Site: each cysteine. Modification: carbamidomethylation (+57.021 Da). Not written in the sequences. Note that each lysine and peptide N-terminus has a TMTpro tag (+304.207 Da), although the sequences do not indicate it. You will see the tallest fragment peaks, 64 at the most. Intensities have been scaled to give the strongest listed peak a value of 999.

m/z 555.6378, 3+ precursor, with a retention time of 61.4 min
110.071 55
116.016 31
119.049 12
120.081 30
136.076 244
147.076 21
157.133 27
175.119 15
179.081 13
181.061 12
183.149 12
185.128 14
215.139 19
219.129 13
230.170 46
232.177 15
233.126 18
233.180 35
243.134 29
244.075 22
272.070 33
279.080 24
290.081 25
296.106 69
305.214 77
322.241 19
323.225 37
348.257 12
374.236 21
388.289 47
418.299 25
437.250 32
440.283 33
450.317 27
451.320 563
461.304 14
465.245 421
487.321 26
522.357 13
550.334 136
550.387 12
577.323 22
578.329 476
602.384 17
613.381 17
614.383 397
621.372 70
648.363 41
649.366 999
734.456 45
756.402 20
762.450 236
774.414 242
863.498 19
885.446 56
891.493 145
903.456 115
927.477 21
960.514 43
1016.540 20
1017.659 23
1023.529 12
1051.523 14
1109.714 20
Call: CIAIECYK, 0.99
Mods: only the fixed ones | Calculated mass: 1663.8923 Da | Precursor error: -0.4 ppm | Explained intensity: 83% | Backbone bonds with an ion: 7 of 7 | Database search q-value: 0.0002 | Organism: Rattus norvegicus | Neutral mass: 1663.892 Da | Stretches of unproven order: none
Assignments:
110.071 55 unassigned
116.016 31 unassigned
119.049 12 unassigned
120.081 30 unassigned
136.076 244 imm Y
147.076 21 unassigned
157.133 27 int(IA-CO)
175.119 15 unassigned
179.081 13 unassigned
181.061 12 unassigned
183.149 12 unassigned
185.128 14 int(IA)
215.139 19 int(IE-CO)
219.129 13 unassigned
230.170 46 unassigned
232.177 15 unassigned
233.126 18 unassigned
233.180 35 unassigned
243.134 29 int(IE)
244.075 22 unassigned
272.070 33 int(EC-H2O)
279.080 24 unassigned
290.081 25 int(EC)
296.106 69 unassigned
305.214 77 tag ion
322.241 19 unassigned
323.225 37 unassigned
348.257 12 unassigned
374.236 21 unassigned
388.289 47 unassigned
418.299 25 unassigned
437.250 32 a1
440.283 33 unassigned
450.317 27 unassigned
451.320 563 y1
461.304 14 unassigned
465.245 421 b1
487.321 26 unassigned
522.357 13 unassigned
550.334 136 a2
550.387 12 unassigned
577.323 22 unassigned
578.329 476 b2
602.384 17 unassigned
613.381 17 unassigned
614.383 397 y2
621.372 70 a3
648.363 41 unassigned
649.366 999 b3
734.456 45 a4
756.402 20 y3-H2O
762.450 236 b4
774.414 242 y3
863.498 19 a5
885.446 56 y4-H2O
891.493 145 b5
903.456 115 y4
927.477 21 unassigned
960.514 43 unassigned
1016.540 20 y5
1017.659 23 unassigned
1023.529 12 a6
1051.523 14 b6
1109.714 20 unassigned

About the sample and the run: Derived from Rattus norvegicus. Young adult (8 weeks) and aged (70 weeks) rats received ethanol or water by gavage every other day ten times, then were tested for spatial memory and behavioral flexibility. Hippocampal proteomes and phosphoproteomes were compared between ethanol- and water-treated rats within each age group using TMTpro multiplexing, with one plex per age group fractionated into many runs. Sample conditions: material: hippocampus; time: aged (70 weeks old at start); tmt mix: ethanol gavage and water gavage rats; fraction: 7. The peptides come from proteins digested with trypsin. Acquired on Q Exactive HF.